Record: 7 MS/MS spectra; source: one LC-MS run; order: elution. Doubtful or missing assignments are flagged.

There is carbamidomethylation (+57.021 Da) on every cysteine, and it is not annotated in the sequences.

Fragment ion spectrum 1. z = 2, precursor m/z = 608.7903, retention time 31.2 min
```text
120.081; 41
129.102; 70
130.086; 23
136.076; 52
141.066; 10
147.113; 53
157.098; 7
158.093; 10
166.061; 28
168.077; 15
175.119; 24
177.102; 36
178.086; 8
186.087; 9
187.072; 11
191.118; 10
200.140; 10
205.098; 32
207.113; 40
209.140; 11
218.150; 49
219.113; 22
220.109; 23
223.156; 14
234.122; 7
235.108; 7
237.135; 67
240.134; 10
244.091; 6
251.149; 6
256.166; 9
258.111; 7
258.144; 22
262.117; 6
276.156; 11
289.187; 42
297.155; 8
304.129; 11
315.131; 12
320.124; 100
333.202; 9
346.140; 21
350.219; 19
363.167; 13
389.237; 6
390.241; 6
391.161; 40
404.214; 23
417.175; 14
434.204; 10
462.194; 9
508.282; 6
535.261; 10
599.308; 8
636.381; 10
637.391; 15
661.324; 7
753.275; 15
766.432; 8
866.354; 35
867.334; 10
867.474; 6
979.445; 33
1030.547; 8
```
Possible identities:
- VHILGCSNCR via the M+1 peak 0.70
- another sequence or form 0.30
Neutral mass: 1215.566 Da (M+1 peak)
What each peak is:
  158.093 y1-NH3
  175.119 y1
  209.140 a2
  237.135 b2
  350.219 b3
  753.275 y6
  866.354 y7
  979.445 y8

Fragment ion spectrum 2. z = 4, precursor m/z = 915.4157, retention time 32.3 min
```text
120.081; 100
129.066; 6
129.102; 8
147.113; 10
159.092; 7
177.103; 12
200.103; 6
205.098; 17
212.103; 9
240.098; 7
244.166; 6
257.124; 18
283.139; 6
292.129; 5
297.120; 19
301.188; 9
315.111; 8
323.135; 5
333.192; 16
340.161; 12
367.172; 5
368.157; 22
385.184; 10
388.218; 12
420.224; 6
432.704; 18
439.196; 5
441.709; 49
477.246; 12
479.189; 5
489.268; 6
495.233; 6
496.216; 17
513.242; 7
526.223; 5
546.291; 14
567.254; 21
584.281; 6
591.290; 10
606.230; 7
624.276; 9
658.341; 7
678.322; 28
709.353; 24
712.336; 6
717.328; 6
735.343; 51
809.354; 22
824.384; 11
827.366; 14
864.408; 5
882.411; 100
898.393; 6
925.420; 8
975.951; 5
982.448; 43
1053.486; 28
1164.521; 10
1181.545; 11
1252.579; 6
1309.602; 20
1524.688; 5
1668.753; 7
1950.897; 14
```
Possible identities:
- IAEEM[Oxidation]YKQQGAQAGADPNAGSSQGAQAGTDYGTSGPK via the M+1 peak 0.85
- another sequence or form 0.15
Intensity explained: 32%; Neutral mass: 3657.634 Da (M+1 peak); Order not fixed by the main ion series: I1-D16, P17-A19, G20-S21, S22-Q23
What each peak is:
  129.102 y1-H2O
  147.113 y1
  200.103 int(AGA)
  244.166 y2
  257.124 int(QGA)
  283.139 int(PNA)
  301.188 y3
  340.161 int(PNAG)
  385.184 int(QQGA)
  388.218 y4
  420.224 int(YKQ)
  489.268 y5
  546.291 y6
  709.353 y7
  824.384 y8
  925.420 y9
  975.951 y21++
  982.448 y10
  1053.486 y11
  1164.521 y12-NH3
  1181.545 y12
  1252.579 y13
  1309.602 y14
  1524.688 y16
  1668.753 y18
  1950.897 y21

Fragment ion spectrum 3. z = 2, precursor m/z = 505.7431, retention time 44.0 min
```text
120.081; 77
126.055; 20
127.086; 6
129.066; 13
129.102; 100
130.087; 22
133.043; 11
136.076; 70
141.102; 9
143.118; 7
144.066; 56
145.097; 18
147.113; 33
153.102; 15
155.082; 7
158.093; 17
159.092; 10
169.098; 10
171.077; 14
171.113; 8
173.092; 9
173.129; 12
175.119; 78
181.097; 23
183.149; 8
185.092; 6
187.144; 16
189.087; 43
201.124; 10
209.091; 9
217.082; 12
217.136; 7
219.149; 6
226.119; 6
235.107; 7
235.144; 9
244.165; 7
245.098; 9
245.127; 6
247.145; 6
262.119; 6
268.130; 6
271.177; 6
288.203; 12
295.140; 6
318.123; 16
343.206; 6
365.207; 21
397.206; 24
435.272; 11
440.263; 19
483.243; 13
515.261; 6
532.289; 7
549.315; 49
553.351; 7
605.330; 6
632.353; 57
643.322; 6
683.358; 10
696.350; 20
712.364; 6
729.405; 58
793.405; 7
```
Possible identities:
- DTPM[Oxidation]NFIR via the M+1 peak 0.99
Intensity explained: 42%; Neutral mass: 1009.472 Da (M+1 peak); Order not fixed by the main ion series: D1-T2
What each peak is:
  120.081 immonium F
  158.093 y1-NH3
  175.119 y1
  189.087 a2
  217.082 b2
  271.177 y2-NH3
  288.203 y2
  365.207 y6-CH4SO++
  397.206 y6++
  435.272 y3
  532.289 y4-NH3
  549.315 y4
  632.353 y5-CH4SO
  696.350 y5
  729.405 y6-CH4SO
  793.405 y6

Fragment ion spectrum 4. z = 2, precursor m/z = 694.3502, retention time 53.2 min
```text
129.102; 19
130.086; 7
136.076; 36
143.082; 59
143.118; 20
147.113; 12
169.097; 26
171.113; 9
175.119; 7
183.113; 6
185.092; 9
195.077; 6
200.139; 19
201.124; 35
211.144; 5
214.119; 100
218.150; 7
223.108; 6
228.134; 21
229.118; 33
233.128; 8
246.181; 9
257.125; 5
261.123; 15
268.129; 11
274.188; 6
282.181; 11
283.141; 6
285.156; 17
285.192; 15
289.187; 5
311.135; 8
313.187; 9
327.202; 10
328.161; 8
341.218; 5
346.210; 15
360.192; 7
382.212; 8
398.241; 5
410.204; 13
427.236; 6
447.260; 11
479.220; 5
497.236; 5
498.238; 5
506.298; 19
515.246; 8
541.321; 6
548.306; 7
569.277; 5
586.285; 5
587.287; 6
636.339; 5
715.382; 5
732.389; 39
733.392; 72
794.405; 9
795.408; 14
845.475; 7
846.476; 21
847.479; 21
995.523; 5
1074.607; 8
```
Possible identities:
- VEYSLGSGSPYVK via the M+2 peak 0.75
- another sequence or form 0.25
Neutral mass: 1386.686 Da (M+2 peak)
What each peak is:
  129.102 y1-H2O
  130.086 y1-NH3
  136.076 immonium Y
  147.113 y1
  201.124 a2
  229.118 b2
  246.181 y2
  360.192 y7-H2O++
  506.298 y4
  794.405 y8
  795.408 y8 isotope

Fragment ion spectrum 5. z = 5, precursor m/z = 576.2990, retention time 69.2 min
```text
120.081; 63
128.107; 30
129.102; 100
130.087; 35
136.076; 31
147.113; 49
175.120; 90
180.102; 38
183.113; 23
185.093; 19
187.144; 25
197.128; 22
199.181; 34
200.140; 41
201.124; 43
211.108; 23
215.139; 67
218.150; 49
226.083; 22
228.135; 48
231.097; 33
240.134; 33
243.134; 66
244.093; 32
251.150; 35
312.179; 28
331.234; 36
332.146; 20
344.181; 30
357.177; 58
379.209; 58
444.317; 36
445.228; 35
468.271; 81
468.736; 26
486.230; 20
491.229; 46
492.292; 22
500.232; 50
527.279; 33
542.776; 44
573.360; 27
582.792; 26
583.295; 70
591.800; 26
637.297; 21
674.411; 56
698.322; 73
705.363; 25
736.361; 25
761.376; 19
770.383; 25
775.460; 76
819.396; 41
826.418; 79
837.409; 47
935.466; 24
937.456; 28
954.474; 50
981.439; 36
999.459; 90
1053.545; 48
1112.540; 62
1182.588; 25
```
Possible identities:
- IM[Oxidation]EAHSGLSGLIIENLEVQKDDGVHR via the M+1 peak 0.85
- another sequence or form 0.15
Intensity explained: 42%; Neutral mass: 2876.459 Da (M+1 peak); Order not fixed by the main ion series: I1-G10, I12-E14, N15-L16, G23-V24
What each peak is:
  175.120 y1
  197.128 b2-CH4SO
  312.179 y2
  357.177 int(IEN)
  468.271 y4
  468.736 y8-H2O++
  491.229 b10-H2O++
  500.232 b10++
  527.279 y9++
  582.792 y10-H2O++
  583.295 y5
  591.800 y10++
  698.322 y6
  705.363 y12++
  761.376 y13-NH3++
  826.418 y7
  935.466 b10-CH4SO
  937.456 y8-NH3
  954.474 y8
  981.439 b10-H2O
  999.459 b10
  1053.545 y9
  1112.540 b11
  1182.588 y10

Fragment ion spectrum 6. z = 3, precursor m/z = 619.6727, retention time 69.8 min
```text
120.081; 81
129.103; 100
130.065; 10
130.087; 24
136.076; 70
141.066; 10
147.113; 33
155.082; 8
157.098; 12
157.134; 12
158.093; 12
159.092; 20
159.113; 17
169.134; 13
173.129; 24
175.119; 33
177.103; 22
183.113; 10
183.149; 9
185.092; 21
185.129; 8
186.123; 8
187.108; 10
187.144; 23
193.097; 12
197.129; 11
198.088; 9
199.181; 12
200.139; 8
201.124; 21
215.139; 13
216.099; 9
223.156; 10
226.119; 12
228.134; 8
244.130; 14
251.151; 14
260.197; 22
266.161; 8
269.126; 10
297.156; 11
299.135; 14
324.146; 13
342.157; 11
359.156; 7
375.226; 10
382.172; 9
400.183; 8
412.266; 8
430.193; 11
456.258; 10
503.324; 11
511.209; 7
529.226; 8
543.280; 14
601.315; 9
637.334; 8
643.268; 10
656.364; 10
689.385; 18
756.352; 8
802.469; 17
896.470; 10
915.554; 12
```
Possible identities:
- [Delta:H(2)C(2)]-TGNTENLSVILADKDLK 0.85
- another sequence or form 0.15
Intensity explained: 35%; Neutral mass: 1855.996 Da; Order not fixed by the main ion series: T1-G2, S8-V9, A12-D13
What each peak is:
  129.103 y1-H2O
  130.087 y1-NH3
  147.113 y1
  157.098 a2
  185.092 b2
  260.197 y2
  299.135 b3
  359.156 int(DKD)
  375.226 y3
  382.172 b4-H2O
  400.183 b4
  430.193 int(ADKD)
  503.324 y4
  529.226 b5
  601.315 y5-NH3
  643.268 b6
  689.385 y6
  756.352 b7
  802.469 y7
  915.554 y8

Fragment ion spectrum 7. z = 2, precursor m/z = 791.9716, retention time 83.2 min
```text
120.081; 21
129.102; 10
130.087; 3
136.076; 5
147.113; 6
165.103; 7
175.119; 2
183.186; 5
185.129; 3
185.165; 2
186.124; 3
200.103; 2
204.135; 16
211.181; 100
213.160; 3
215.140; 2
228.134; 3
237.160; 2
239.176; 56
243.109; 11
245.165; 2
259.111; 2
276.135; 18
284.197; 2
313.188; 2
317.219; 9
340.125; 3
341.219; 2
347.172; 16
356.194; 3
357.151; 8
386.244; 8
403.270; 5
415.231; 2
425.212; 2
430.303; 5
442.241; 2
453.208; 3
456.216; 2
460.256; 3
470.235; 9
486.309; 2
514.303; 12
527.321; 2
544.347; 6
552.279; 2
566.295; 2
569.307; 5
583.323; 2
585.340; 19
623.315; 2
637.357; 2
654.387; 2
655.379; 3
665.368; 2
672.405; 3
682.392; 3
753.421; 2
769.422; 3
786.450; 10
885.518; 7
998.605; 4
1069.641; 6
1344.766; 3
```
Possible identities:
- [Delta:H(2)C(2)]-LVFQALVNQNLLGK 0.90
Intensity explained: 85%; Neutral mass: 1581.929 Da; Order not fixed by the main ion series: L1-V2
What each peak is:
  120.081 immonium F
  129.102 y1-H2O
  130.087 y1-NH3
  147.113 y1
  185.129 int(AL)
  185.165 int(LV-CO)
  186.124 y2-H2O
  200.103 int(QA)
  204.135 y2
  211.181 a2
  213.160 int(LV)
  228.134 int(NL)
  239.176 b2
  243.109 int(NQ)
  276.135 int(FQ)
  284.197 int(ALV)
  313.188 int(QAL)
  317.219 y3
  341.219 int(NLL)
  347.172 int(FQA)
  356.194 int(QNL)
  357.151 int(NQN)
  386.244 b3
  430.303 y4
  460.256 int(FQAL)
  470.235 int(NQNL)
  486.309 a4
  514.303 b4
  527.321 y5-NH3
  544.347 y5
  585.340 b5
  655.379 y6-NH3
  672.405 y6
  769.422 y7-NH3
  786.450 y7
  885.518 y8
  998.605 y9
  1069.641 y10
  1344.766 y12

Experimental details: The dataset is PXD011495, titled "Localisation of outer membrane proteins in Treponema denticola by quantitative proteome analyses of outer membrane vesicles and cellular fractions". This one is from Treponema denticola ATCC 35405. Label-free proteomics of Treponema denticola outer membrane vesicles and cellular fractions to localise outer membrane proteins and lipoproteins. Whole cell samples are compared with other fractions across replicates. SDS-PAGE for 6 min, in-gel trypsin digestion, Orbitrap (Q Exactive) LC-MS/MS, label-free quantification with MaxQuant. Sample details: strain: ATCC 35405. Digestion: trypsin. The fragmentation method was HCD, and the measurements were made on Q Exactive.